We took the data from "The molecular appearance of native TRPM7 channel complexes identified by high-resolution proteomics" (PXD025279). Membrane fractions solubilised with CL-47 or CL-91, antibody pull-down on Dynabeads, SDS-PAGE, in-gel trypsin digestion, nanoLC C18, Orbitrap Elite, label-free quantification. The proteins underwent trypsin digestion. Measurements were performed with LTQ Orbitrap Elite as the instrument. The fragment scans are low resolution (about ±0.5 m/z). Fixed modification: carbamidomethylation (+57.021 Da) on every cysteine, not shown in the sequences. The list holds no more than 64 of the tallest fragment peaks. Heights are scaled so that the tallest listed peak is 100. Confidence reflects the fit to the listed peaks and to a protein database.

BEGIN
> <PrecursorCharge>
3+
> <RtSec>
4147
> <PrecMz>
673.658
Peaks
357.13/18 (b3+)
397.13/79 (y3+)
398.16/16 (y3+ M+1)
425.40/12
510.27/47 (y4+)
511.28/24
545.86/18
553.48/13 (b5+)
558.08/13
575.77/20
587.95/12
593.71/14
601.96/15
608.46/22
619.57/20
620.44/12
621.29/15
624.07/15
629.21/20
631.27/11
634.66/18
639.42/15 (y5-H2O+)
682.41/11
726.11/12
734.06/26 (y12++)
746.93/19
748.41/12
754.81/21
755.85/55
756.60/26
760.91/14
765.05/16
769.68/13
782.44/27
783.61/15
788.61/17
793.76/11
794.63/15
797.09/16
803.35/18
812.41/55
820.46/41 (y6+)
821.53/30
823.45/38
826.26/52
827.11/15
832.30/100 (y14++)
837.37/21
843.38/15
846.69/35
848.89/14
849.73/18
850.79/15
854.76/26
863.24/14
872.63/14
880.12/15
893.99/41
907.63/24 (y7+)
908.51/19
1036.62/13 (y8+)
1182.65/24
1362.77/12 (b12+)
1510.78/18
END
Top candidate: NT(+27.99)LPVLDSDESYFLYSK
Probability: 0.50
Other candidates: (+27.99)-NTLPVLDSDESYFLYSK (0.35); another sequence or form (0.15)
Measured neutral mass: 2017.952 Da